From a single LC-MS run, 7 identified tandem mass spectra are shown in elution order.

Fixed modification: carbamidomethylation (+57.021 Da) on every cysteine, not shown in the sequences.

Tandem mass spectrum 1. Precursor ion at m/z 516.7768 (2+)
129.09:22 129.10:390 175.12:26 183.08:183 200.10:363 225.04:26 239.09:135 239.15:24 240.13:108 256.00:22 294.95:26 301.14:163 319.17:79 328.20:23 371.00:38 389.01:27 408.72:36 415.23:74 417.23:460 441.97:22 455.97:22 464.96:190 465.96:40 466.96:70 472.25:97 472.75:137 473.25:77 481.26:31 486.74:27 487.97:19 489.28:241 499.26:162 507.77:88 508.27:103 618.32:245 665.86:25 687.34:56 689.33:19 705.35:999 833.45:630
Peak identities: 175.12 [y1] | 319.17 [y3] | 489.28 [y5] | 618.32 [y6] | 705.35 [y7] | 833.45 [y8] | 417.23 [y8(2+)] | 415.23 [y4-NH3] | 472.25 [y5-NH3] | 687.34 [y7-H2O] | 408.72 [y8-NH3(2+)] | 507.77 [parent-H2O(2+)] | 508.27 [parent-NH3(2+)]
Shortlist:
1. (carb)-RKSEGLSGR (prob. 90%)
Modifications: carbamylation on the N-terminus; Monoisotopic mass: 1031.5472 Da

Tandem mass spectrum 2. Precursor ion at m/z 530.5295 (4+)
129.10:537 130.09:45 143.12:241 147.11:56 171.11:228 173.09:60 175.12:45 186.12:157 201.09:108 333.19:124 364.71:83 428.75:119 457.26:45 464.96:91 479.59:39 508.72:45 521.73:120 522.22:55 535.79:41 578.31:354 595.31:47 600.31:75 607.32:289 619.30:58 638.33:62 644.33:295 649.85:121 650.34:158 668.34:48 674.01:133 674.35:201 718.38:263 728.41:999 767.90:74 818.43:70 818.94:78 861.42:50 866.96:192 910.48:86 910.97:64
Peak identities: 147.11 [y1] | 535.79 [y10(2+)] | 600.31 [y11(2+)] | 649.85 [y12(2+)] | 718.38 [y13(2+)] | 767.90 [y14(2+)] | 818.43 [y15(2+)] | 866.96 [y16(2+)] | 578.31 [y16(3+)] | 910.48 [y17(2+)] | 607.32 [y17(3+)] | 674.01 [y19(3+)] | 171.11 [b2] | 129.10 [y1-H2O] | 130.09 [y1-NH3] | 143.12 [a2] | 173.09 [int. TA] | 201.09 [int. AE] | 650.34 [y12(2+) 13C] | 674.35 [y19(3+) 13C] | 818.94 [y15(2+) 13C]
Shortlist:
1. VAESPTVHVEVHQRGSSTAK (prob. 99%)
Modifications: none; Monoisotopic mass: 2118.0818 Da

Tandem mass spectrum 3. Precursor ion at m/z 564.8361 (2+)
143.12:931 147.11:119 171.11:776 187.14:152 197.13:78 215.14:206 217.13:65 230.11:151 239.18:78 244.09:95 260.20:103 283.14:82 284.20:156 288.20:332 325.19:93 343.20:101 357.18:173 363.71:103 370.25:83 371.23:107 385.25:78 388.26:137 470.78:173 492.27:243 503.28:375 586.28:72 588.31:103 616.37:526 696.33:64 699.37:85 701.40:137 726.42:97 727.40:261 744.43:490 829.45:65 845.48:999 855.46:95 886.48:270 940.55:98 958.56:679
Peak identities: 147.11 [y1] | 260.20 [y2] | 388.26 [y3] | 503.28 [y4] | 616.37 [y5] | 744.43 [y6] | 845.48 [y7] | 958.56 [y8] | 171.11 [b2] | 284.20 [b3] | 385.25 [b4] | 370.25 [y3-H2O] | 371.23 [y3-NH3] | 726.42 [y6-H2O] | 727.40 [y6-NH3] | 363.71 [y6-H2O(2+)] | 940.55 [y8-H2O] | 470.78 [y8-H2O(2+)] | 143.12 [a2] | 187.14 [int. LT-CO] | 197.13 [int. LT-H2O] | 215.14 [int. LT] | 230.11 [int. TQ] | 244.09 [int. DQ] | 325.19 [int. LTQ-H2O] | 343.20 [int. LTQ] | 357.18 [int. QID]
Shortlist:
1. AVLTQIDQIK (prob. 99%)
Modifications: none; Monoisotopic mass: 1127.6550 Da

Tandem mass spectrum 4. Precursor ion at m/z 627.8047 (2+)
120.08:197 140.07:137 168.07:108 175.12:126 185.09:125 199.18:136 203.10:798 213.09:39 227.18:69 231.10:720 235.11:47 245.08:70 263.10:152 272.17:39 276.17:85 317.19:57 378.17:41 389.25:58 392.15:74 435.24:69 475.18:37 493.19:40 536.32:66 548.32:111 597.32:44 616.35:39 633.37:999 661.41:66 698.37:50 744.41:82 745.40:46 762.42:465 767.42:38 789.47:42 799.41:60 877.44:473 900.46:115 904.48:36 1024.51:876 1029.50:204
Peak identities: 175.12 [y1] | 276.17 [y2] | 389.25 [y3] | 536.32 [y4] | 633.37 [y5] | 317.19 [y5(2+)] | 762.42 [y6] | 877.44 [y7] | 1024.51 [y8] | 231.10 [b2] | 378.17 [b3] | 493.19 [b4] | 616.35 [y5-NH3] | 744.41 [y6-H2O] | 213.09 [b2-H2O] | 475.18 [b4-H2O] | 203.10 [a2] | 235.11 [int. FD-CO] | 245.08 [int. DE] | 263.10 [int. FD] | 392.15 [int. EFD] | 120.08 [immonium F]
Shortlist:
1. TEFDEPFLTR (prob. 99%)
Modifications: none; Monoisotopic mass: 1253.5928 Da

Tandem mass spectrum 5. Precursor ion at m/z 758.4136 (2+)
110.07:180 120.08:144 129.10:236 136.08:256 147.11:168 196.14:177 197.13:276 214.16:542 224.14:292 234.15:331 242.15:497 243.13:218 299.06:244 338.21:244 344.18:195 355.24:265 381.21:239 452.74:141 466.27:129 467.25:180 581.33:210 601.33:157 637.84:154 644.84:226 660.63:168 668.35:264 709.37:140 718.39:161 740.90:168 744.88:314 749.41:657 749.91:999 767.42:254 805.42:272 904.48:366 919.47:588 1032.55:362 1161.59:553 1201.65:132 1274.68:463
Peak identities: 147.11 [y1] | 234.15 [y2] | 381.21 [y3] | 581.33 [y5] | 718.39 [y6] | 805.42 [y7] | 919.47 [y8] | 1032.55 [y9] | 1161.59 [y10] | 1274.68 [y11] | 637.84 [y11(2+)] | 242.15 [b2] | 355.24 [b3] | 129.10 [y1-H2O] | 224.14 [b2-H2O] | 338.21 [b3-NH3] | 466.27 [b4-H2O] | 467.25 [b4-NH3] | 214.16 [a2] | 749.41 [parent-H2O(2+)] | 749.91 [parent-NH3(2+)] | 243.13 [int. IE] | 110.07 [immonium H] | 120.08 [immonium F]
Shortlist:
1. QLIEINSHSLFSK (prob. 99%)
Modifications: none; Monoisotopic mass: 1514.8093 Da

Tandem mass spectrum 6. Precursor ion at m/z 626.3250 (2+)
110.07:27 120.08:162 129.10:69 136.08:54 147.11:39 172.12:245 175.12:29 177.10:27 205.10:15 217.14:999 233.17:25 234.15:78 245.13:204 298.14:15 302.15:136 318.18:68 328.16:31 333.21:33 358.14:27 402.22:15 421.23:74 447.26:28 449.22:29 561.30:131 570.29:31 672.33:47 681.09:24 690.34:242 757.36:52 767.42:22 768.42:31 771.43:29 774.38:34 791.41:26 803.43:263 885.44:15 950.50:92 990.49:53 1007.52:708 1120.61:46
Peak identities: 147.11 [y1] | 234.15 [y2] | 333.21 [y3] | 447.26 [y4] | 561.30 [y5] | 690.34 [y6] | 803.43 [y7] | 402.22 [y7(2+)] | 950.50 [y8] | 1007.52 [y9] | 1120.61 [y10] | 245.13 [b2] | 302.15 [b3] | 449.22 [b4] | 129.10 [y1-H2O] | 672.33 [y6-H2O] | 990.49 [y9-NH3] | 217.14 [a2] | 421.23 [a4] | 177.10 [int. GF-CO] | 205.10 [int. GF] | 318.18 [int. IGF] | 328.16 [int. NNV] | 358.14 [int. ENN] | 120.08 [immonium F]
Shortlist:
1. MIGFIENNVSK (prob. 99%)
Modifications: none; Monoisotopic mass: 1250.6329 Da

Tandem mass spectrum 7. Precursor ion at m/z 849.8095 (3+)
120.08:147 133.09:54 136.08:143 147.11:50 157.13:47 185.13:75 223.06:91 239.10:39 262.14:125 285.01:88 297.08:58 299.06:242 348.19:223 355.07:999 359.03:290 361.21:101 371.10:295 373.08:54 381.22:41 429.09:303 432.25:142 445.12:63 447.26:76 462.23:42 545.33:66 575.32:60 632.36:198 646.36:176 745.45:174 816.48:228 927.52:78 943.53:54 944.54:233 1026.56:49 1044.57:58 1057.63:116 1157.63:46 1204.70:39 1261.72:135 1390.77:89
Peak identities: 147.11 [y1] | 262.14 [y2] | 361.21 [y3] | 432.25 [y4] | 545.33 [y5] | 632.36 [y6] | 745.45 [y7] | 816.48 [y8] | 944.54 [y9] | 1057.63 [y10] | 1204.70 [y11] | 1261.72 [y12] | 1390.77 [y13] | 185.13 [b2] | 348.19 [b3] | 447.26 [b4] | 575.32 [b5] | 646.36 [b6] | 943.53 [b9] | 1044.57 [b10] | 927.52 [y9-NH3] | 1026.56 [b10-H2O] | 157.13 [a2] | 462.23 [int. YVQA] | 120.08 [immonium F] | 136.08 [immonium Y]
Shortlist:
1. ALYVQAPTVTIEGFLQALSLAVDK (prob. 99%)
Modifications: none; Monoisotopic mass: 2546.3996 Da

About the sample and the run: The biological source of the sample is Homo sapiens. Fragment ions were generated by HCD.